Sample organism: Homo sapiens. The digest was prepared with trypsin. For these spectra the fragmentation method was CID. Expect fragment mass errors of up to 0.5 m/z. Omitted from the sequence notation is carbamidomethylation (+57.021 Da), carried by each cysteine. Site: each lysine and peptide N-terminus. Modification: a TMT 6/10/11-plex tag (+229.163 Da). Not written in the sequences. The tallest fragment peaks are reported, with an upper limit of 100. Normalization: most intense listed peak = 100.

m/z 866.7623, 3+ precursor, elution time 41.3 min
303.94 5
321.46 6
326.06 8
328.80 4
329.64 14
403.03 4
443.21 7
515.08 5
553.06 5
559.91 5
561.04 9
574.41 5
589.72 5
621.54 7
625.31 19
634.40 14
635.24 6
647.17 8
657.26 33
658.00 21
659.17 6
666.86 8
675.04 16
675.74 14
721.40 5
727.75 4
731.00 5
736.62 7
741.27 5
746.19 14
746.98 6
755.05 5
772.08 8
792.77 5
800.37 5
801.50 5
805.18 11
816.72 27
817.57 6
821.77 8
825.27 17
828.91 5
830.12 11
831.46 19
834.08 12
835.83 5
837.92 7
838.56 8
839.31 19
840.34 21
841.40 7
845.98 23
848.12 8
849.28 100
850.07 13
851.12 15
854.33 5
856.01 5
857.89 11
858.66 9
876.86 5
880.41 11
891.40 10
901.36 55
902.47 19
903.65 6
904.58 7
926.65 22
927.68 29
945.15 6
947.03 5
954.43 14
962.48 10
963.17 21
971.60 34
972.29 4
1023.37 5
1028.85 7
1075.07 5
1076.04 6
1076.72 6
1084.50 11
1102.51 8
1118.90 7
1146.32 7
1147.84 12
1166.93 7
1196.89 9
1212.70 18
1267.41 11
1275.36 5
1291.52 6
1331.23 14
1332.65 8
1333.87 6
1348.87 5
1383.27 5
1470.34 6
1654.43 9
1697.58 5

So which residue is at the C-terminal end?
It is arginine (R).

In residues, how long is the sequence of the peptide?
Length: 22 residues.

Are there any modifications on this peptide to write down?
Yes. To report: oxidation on M6.

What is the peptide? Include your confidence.
VLSQPM[Oxidation]PPTAGEAEQAADQQER
Est. probability: 99%

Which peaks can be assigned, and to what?
303.94 is y2 | 634.40 is b10²⁺ | 657.26 is b4 | 675.04 is y5 | 746.19 is y6 | 840.34 is y16-H2O²⁺ | 849.28 is y16²⁺ | 891.40 is b15²⁺ | 901.36 is b6 | 902.47 is b6+i | 926.65 is b16²⁺ | 962.48 is b17²⁺ or y18-H2O²⁺ | 971.60 is y18²⁺ | 1084.50 is b19²⁺ | 1147.84 is b20²⁺ | 1212.70 is b21²⁺ | 1267.41 is b10 | 1331.23 is y12 | 1697.58 is y16

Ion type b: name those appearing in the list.
b4, b6, b10, b15, b16, b19, b20 and b21.

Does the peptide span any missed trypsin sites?
No site was missed.

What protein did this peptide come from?
Hsp70-binding protein 1 (HSPBP1, Q9NZL4), residues 99 to 120.